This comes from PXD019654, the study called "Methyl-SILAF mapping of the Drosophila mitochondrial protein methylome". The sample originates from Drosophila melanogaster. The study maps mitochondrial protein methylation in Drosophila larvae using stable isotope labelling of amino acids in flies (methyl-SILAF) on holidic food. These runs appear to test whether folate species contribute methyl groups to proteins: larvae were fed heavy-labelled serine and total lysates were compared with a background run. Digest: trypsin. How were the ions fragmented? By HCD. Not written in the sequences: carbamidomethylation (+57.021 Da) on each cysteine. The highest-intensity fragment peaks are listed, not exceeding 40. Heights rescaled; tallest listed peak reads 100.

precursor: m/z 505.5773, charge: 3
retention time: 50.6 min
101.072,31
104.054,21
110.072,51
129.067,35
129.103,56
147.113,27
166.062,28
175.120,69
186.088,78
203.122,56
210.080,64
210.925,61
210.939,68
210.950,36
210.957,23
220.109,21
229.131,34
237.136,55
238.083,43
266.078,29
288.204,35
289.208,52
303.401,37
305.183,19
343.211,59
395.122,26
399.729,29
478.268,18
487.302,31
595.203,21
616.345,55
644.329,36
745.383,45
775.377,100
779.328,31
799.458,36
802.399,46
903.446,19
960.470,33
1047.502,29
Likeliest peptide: AGGAGGPSGTGTGGAHFR, 99%
Elemental formula: C62H95N23O22
Error: +5.2 ppm
Backbone bonds with an ion: 9 of 17
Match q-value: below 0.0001
Protein: ATP-binding cassette sub-family B member 6 (Hmt-1, Q9VF20)
Organism: Drosophila melanogaster
Precursor neutral mass: 1513.710 Da
Stretches of unproven order: A1-G2, A4-P7, G13-F17
Peak annotations: 101.07 -> a2+, 110.07 -> H immonium, 129.07 -> b2+, 175.12 -> y1+, 186.09 -> b3+, 644.33 -> y6+, 745.38 -> y7+, 802.40 -> y8+, 903.45 -> y9+, 960.47 -> y10+, 1047.50 -> y11+